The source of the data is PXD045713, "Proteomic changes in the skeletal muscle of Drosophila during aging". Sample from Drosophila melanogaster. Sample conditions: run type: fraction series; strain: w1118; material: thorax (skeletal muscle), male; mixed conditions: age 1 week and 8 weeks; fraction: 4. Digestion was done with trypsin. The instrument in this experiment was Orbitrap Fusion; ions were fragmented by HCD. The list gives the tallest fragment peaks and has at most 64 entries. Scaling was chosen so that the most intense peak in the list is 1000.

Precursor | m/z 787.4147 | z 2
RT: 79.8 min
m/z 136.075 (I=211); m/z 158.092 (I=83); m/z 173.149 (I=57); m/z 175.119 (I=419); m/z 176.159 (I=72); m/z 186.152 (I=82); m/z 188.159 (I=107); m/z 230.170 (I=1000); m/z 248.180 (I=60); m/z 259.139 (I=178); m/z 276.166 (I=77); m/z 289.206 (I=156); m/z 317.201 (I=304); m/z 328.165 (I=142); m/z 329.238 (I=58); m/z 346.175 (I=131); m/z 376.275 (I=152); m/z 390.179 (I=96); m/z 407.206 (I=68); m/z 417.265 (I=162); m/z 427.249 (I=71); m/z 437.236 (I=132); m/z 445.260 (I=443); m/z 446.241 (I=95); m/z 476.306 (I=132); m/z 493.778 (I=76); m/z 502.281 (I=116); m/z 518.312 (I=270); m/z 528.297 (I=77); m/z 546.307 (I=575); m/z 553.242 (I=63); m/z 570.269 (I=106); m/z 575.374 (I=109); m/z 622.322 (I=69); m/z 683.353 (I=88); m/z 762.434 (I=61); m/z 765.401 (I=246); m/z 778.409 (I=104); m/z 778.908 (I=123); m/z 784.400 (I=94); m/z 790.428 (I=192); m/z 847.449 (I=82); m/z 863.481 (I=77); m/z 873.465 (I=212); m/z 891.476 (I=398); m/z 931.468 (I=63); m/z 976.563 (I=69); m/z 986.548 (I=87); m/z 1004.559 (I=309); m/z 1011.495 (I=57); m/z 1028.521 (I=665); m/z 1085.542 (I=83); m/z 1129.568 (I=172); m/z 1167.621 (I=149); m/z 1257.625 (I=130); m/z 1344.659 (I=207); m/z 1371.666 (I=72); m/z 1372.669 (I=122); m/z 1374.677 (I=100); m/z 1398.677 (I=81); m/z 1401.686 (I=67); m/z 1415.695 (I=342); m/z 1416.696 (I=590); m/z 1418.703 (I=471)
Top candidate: (+229.16)-SQTPFTLYMTR
Estimated probability: 0.99
Modified residues: a TMT 6/10/11-plex tag on the N-terminus | Theoretical neutral mass: 1572.8173 Da | Error: -1.6 ppm | Explained intensity: 68% | Bonds covered: 10 of 10
Assignments:
175.119 → y1
276.166 → y2
407.206 → y3
570.269 → y4
683.353 → y5
784.400 → y6
931.468 → y7
1028.521 → y8
1129.568 → y9
1257.625 → y10
317.201 → b1
445.260 → b2
546.307 → b3
790.428 → b5
891.476 → b6
1004.559 → b7
1167.621 → b8
158.092 → y1-NH3
259.139 → y2-NH3
390.179 → y3-NH3
553.242 → y4-NH3
1011.495 → y8-NH3
427.249 → b2-H2O
528.297 → b3-H2O
873.465 → b6-H2O
986.548 → b7-H2O
289.206 → a1
417.265 → a2
518.312 → a3
762.434 → a5
863.481 → a6
976.563 → a7
778.409 → precursor-H2O 2+
778.908 → precursor-NH3 2+
328.165 → int TPF-H2O
346.175 → int TPF
622.322 → int PFTLY
136.075 → imm Y
230.170 → tag ion